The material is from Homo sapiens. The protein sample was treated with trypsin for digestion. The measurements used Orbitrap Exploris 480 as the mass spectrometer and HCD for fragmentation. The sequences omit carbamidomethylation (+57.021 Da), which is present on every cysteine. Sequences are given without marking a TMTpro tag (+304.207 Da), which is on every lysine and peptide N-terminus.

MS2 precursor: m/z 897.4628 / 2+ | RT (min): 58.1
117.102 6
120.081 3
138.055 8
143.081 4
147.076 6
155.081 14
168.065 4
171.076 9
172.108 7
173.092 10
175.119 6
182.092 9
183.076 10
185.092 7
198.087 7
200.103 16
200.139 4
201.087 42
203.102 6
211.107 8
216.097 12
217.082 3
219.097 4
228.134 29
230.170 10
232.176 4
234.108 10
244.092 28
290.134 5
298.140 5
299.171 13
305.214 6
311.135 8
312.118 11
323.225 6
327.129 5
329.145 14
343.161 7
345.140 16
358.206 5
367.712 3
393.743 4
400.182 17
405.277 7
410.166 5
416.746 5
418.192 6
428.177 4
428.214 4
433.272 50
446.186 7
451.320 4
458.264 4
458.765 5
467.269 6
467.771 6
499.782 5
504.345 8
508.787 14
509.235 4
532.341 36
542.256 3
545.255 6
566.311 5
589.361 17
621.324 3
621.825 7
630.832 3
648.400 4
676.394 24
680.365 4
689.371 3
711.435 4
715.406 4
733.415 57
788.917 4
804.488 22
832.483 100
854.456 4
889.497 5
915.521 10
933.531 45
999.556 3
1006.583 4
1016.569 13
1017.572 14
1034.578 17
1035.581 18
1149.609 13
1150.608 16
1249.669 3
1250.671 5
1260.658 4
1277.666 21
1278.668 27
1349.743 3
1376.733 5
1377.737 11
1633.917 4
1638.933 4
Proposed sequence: QVGSGVTTDQVQAEA
Confidence: almost certain, 99%
Modified residues: only the fixed ones | Formula: C68[13C]7H125N19[15N]2O29 | Calculated monoisotopic mass: 1792.9128 Da | Precursor error: -1.0 ppm | Explained intensity: 72% | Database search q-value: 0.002 | Peptide ends: one end was not made by the enzyme | Order taken from the database: E14-A15
Fragment matches:
172.108: internal QA-CO
185.092: internal TT-H2O
200.103: internal QA
200.139: internal QV-CO
201.087: y2-H2O+
203.102: internal TT
216.097: internal DQ-CO
217.082: internal TD
219.097: y2+
228.134: internal QV
244.092: internal DQ
290.134: y3+
299.171: internal VQA
305.214: cleaved tag
311.135: internal QAE-H2O
327.129: internal TDQ-H2O
329.145: internal QAE
343.161: internal DQV
345.140: internal TDQ
400.182: y4-H2O+
405.277: a1+
418.192: y4+
428.214: internal VQAE
433.272: b1+
446.186: internal TTDQ
504.345: a2+
532.341: b2+
589.361: b3+
648.400: a4+
676.394: b4+
715.406: b5-H2O+
733.415: b5+
804.488: a6+
832.483: b6+
915.521: b7-H2O+
933.531: b7+
1006.583: a8+
1016.569: b8-H2O+
1017.572: b8-H2O+ M+1
1034.578: b8+
1035.581: b8+ M+1
1149.609: b9+
1150.608: b9+ M+1
1249.669: a10+
1277.666: b10+
1278.668: b10+ M+1
1376.733: b11+